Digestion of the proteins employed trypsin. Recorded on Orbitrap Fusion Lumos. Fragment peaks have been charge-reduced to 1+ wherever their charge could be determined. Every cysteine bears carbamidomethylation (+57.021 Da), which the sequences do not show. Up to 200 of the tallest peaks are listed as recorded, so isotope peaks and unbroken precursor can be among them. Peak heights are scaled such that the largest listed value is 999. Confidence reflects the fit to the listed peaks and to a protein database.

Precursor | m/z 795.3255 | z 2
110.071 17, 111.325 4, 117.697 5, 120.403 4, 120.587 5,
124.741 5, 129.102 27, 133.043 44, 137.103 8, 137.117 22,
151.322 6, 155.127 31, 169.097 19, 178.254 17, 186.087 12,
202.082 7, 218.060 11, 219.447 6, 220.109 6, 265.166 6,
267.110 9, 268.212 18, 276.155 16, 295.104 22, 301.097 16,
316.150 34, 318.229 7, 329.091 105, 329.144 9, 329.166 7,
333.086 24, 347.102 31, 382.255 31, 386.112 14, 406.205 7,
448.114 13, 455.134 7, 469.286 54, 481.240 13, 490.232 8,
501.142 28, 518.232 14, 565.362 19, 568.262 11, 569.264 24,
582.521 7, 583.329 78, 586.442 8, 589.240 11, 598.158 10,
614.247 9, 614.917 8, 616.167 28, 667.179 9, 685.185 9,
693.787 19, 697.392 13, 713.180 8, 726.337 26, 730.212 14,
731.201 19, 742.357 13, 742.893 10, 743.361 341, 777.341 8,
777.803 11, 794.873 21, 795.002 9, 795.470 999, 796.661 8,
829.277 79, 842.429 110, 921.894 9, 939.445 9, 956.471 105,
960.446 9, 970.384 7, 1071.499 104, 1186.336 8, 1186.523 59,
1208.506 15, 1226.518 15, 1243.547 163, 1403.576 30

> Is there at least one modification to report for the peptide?
Yes, a heavy SILAC label on K14.

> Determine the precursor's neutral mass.
The neutral mass is 1588.636 Da, from (m/z − 1.00728) × 2.

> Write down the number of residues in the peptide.
The peptide is 14 residues long.

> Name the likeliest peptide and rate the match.
EGCGDDNVCNSNLK[+8.0142] (prob. 99%)

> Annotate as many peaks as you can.
155.127: y1+, 268.212: y2+, 382.255: y3+, 469.286: y4+, 583.329: y5+, 743.361: y6+, 842.429: y7+, 956.471: y8+, 1071.499: y9+, 1186.523: y10+, 1243.547: y11+, 1403.576: y12+, 347.102: b3+, 137.117: y1-H2O+, 726.337: y6-NH3+, 939.445: y8-NH3+, 1226.518: y11-NH3+, 329.091: b3-H2O+, 386.112: b4-H2O+, 501.142: b5-H2O+, 616.167: b6-H2O+, 730.212: b7-H2O+, 731.201: b7-NH3+, 829.277: b8-H2O+, 202.082: int(NS), 218.060: int(GC), 329.144: int(DNV), 333.086: int(CGD), 448.114: int(CGDD), 133.043: immonium C(cam)

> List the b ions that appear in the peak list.
b3.

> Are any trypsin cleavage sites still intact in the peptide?
Missed cleavages: none.